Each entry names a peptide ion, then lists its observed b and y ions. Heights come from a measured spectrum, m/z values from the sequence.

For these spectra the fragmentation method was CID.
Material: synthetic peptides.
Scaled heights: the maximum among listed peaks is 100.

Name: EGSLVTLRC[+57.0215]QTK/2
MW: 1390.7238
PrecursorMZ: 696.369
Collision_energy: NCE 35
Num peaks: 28
248.160 6 y2+
274.103 5 b3+
376.219 1 y3+
387.187 5 b4+
403.221 1 y6++
453.745 5 y7++
486.256 5 b5+
503.279 13 y8++
508.763 1 b9++
536.250 15 y4+
559.821 16 y9++
572.793 1 b10++
587.304 2 b6+
603.337 17 y10++
623.316 5 b11++
631.848 64 y11++
692.351 1 y5+
700.388 1 b7+
805.435 26 y6+
856.489 16 b8+
906.483 100 y7+
1005.551 32 y8+
1016.519 7 b9+
1118.635 3 y9+
1144.578 18 b10+
1205.667 1 y10+
1245.626 16 b11+
1262.688 1 y11+

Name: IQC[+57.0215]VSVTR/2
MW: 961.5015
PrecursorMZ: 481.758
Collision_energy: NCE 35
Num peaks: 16
175.119 3 y1+
242.150 31 b2+
276.167 6 y2+
281.171 1 y5++
361.187 4 y6++
375.235 4 y3+
402.181 13 b3+
425.216 14 y7++
462.267 17 y4+
501.249 4 b4+
561.336 20 y5+
588.281 1 b5+
687.349 2 b6+
721.366 100 y6+
788.397 1 b7+
849.425 1 y7+

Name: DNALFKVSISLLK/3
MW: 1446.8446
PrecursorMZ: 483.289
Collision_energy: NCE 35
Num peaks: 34
147.113 2 y1+
187.144 2 y3++
230.077 24 b2+
260.197 3 y2+
287.202 3 y5++
301.114 17 b3+
330.718 12 y6++
345.184 6 b6++
373.281 7 y3+
380.252 12 y7++
394.719 7 b7++
414.198 13 b4+
438.235 11 b8++
444.300 16 y8++
460.313 34 y4+
494.777 1 b9++
517.834 51 y9++
538.293 4 b10++
561.267 6 b5+
573.397 21 y5+
574.376 100 y10++
594.835 21 b11++
609.895 65 y11++
651.377 6 b12++
660.429 28 y6+
666.916 1 y12++
689.362 5 b6+
759.497 7 y7+
788.430 4 b7+
875.462 1 b8+
887.592 1 y8+
988.546 1 b9+
1075.578 1 b10+
1188.662 1 b11+

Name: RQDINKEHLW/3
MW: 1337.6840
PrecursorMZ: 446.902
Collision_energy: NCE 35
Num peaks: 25
143.087 1 b2++
200.601 1 b3++
205.097 19 y1+
228.124 1 y3++
257.143 1 b4++
285.167 1 b2+
314.164 1 b5++
318.181 15 y2+
356.692 2 y5++
378.212 1 b6++
400.194 29 b3+
413.714 5 y6++
442.733 1 b7++
455.240 1 y3+
470.256 25 y7++
511.262 48 b8++
513.278 9 b4+
567.804 100 b9++
584.283 5 y4+
591.799 1 y9++
627.321 4 b5+
712.378 4 y5+
755.416 2 b6+
826.421 3 y6+
884.458 1 b7+

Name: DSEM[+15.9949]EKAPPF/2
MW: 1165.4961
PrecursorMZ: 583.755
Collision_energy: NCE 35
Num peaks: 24
166.086 1 y1+
203.066 1 b2+
263.139 24 y2+
280.166 1 y5++
332.109 1 b3+
360.192 98 y3+
368.645 1 b6++
404.163 1 b7++
418.205 2 y7++
431.229 7 y4+
452.689 9 b8++
479.144 5 b4+
482.726 8 y8++
501.216 18 b9++
526.242 4 y9++
559.324 7 y5+
608.187 6 b5+
688.366 7 y6+
736.282 12 b6+
807.319 100 b7+
835.402 8 y7+
904.372 22 b8+
964.444 1 y8+
1001.424 1 b9+